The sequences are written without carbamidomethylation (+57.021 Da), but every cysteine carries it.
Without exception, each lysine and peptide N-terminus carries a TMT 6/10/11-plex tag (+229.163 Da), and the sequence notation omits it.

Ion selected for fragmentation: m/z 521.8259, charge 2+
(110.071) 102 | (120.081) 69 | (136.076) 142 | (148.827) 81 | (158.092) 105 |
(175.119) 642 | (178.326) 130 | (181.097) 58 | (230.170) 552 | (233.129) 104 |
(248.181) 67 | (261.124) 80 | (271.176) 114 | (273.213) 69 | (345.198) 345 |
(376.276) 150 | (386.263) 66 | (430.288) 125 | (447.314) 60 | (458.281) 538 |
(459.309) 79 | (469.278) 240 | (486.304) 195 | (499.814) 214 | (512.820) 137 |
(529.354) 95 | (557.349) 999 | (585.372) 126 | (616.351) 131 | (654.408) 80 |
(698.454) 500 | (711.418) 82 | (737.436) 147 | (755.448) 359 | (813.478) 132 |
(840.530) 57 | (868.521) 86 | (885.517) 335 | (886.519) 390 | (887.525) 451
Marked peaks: y1 (175.12), y4 (486.30), y5 (585.37), y6 (698.45), b1 (345.20), b2 (458.28), b3 (557.35), b4 (654.41), b5 (755.45), y1-NH3 (158.09), y2-NH3 (271.18), y4-NH3 (469.28), b5-H2O (737.44), a2 (430.29), a3 (529.35), precursor-H2O++ (512.82), cleaved tag (230.17)
Match: DIVPTLR
P(correct): 99%
Runners-up: nothing close
Error: -1.2 ppm
Taxon: Homo sapiens

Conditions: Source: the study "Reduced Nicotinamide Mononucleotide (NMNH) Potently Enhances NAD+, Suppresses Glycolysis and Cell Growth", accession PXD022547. The sample analysed here came from Homo sapiens. Proteins were cut into peptides with trypsin. The fragmentation method was HCD, and the measurements were made on Orbitrap Fusion Lumos.